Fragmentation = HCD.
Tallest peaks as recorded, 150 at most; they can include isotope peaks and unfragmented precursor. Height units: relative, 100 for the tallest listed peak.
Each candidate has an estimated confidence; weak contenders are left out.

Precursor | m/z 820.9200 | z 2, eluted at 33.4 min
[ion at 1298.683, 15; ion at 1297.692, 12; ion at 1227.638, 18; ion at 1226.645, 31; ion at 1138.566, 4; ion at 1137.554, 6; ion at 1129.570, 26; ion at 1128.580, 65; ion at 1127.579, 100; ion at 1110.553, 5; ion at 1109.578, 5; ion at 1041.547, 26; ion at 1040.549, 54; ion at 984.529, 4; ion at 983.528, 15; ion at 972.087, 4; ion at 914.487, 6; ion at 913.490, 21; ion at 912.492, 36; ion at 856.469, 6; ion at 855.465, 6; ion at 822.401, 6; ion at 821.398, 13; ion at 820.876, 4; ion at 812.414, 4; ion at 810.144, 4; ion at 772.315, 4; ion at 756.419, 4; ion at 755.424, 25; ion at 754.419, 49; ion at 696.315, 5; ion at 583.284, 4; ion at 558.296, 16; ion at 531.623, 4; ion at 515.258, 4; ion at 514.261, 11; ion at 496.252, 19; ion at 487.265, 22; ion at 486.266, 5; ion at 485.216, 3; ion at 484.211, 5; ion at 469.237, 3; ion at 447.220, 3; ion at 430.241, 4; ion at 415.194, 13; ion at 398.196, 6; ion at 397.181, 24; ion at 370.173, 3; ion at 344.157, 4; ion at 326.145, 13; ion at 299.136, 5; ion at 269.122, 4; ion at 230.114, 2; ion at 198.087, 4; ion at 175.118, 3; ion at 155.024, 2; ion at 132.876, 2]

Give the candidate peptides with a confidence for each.
1. GAGSAAVSGAGTPVAGPTGR (prob. 99%)

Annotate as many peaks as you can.
y1 175.118, internal-SAA 230.114, b5-H2O 326.145, b5 344.157, b6-H2O 397.181, b6 415.194, y4 430.241, a7 486.266, y5 487.265, b7-H2O 496.252, b7 514.261, y6 558.296, b8-H2O 583.284, y8 754.419, y8 M+1 755.424, prec-NH3^2 812.414, y9 855.465, y9 M+1 856.469, y10 912.492, y10 M+1 913.490, y10 M+2 914.487, y11 983.528, y11 M+1 984.529, y12 1040.549, y12 M+1 1041.547, y13-H2O 1109.578, y13-NH3 1110.553, y13 1127.579, y13 M+1 1128.580, y14 1226.645, y14 M+1 1227.638, y15 1297.692

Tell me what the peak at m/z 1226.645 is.
m/z 1226.645 is identified as y14, representing the last 14 residues (VSGAGTPVAGPTGR), charge 1+.